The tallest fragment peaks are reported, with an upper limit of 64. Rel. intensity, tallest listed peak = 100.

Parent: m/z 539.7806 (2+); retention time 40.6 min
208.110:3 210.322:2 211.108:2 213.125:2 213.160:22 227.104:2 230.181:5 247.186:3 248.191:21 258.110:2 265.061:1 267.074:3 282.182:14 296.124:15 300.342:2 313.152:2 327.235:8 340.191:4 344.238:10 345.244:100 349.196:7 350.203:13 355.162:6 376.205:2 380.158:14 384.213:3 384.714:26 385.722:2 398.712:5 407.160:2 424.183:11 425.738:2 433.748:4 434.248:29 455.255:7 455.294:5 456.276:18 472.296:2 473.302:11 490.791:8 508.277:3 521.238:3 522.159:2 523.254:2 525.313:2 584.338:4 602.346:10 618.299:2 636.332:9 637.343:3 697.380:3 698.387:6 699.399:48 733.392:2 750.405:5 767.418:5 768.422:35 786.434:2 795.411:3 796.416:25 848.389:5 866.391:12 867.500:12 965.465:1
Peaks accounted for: 213.160 -> b2 | 227.104 -> PE internal | 230.181 -> y2-H2O | 248.191 -> y2 | 258.110 -> EQ internal | 265.061 -> S(ph)P internal | 267.074 -> VS(ph) internal | 282.182 -> b3-H3PO4 | 327.235 -> y3-H2O | 345.244 -> y3 | 350.203 -> y6^2+ | 355.162 -> PEQ internal | 380.158 -> b3 | 384.714 -> y7-H3PO4^2+ | 434.248 -> y8-H3PO4^2+ | 455.294 -> y4-H2O | 456.276 -> y4-NH3 | 473.302 -> y4 | 490.791 -> p-H3PO4^2+ | 508.277 -> b5-H3PO4 | 522.159 -> S(ph)PEQ internal | 584.338 -> y5-H2O | 602.346 -> y5 | 636.332 -> b6-H3PO4 | 699.399 -> y6 | 733.392 -> b7-H3PO4 | 768.422 -> y7-H3PO4 | 848.389 -> y7-H2O | 866.391 -> y7 | 965.465 -> y8
Rank 1: LVS(ph)PEQPPK(+4) (0.99)
Mods: phosphorylation on S3 and a SILAC label on K9
Share of listed intensity explained: 73%
Bonds covered: 7 of 8
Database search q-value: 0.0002
Organism: Homo sapiens
Observed mass: 1077.547 Da
Residues whose order the peaks leave open: P8-K9

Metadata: The biological material was derived from Homo sapiens. Experimental condition: strain: Jurkat (CD22BBz CAR clone) co-incubated with NALM6; material: cells; time: 15 min co-incubation; extract: phosphopeptides (TiO2 and Fe-NTA enrichment); fraction: high pH fraction 11. Proteolysis: trypsin. The fragmentation method was HCD, and the measurements were made on Q Exactive HF-X.